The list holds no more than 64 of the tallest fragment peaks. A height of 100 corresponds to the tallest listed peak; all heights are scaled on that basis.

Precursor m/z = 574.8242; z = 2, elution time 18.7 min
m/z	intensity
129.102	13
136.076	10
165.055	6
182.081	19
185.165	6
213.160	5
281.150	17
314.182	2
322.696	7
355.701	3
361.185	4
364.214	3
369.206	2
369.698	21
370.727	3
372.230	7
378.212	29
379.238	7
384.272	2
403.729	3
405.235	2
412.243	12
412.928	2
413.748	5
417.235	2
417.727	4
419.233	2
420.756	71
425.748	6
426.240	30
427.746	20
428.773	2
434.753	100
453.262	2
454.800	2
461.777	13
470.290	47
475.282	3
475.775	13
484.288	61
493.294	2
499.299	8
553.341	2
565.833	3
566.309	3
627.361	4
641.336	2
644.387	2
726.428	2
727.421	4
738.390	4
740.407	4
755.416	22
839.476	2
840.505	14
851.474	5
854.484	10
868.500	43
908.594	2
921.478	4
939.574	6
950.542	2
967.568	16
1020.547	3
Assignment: KVRDQQLVY, 0.99
Modified residues: none
Formula: C51H85N15O15
Monoisotopic mass: 1147.6350 Da
Share of listed intensity explained: 63%
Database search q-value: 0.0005
Residues whose order the peaks leave open: none
Fragment assignments:
136.076: imm Y
182.081: y1
185.165: int(LV-CO)
213.160: int(LV)
281.150: y2
314.182: b5++
369.206: b6-H2O++
369.698: b6-NH3++
378.212: b6++
384.272: b3
425.748: b7-H2O++
426.240: b7-NH3++
434.753: b7++
475.282: b8-H2O++
475.775: b8-NH3++
484.288: b8++
499.299: b4
566.309: prec-NH3++
627.361: b5
727.421: a6
738.390: b6-NH3
755.416: b6
840.505: a7
851.474: b7-NH3
868.500: b7
921.478: y7
939.574: a8
950.542: b8-NH3
967.568: b8
1020.547: y8

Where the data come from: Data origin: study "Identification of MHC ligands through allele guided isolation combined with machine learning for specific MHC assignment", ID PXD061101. The specimen is from Homo sapiens. W6/32 immunoprecipitation of MHC class I from CHAPS lysates, TFA elution, split onto C18 Sep-Pak with 5/20/35/50% ACN or sequential elution, C18 desalting; nanoLC (EASY-nLC 1200, C18-AQ, 44 min) on Orbitrap Exploris 480 / Q Exactive, DDA. The peptides were not produced by a protease digestion step. Peptides were fragmented with HCD.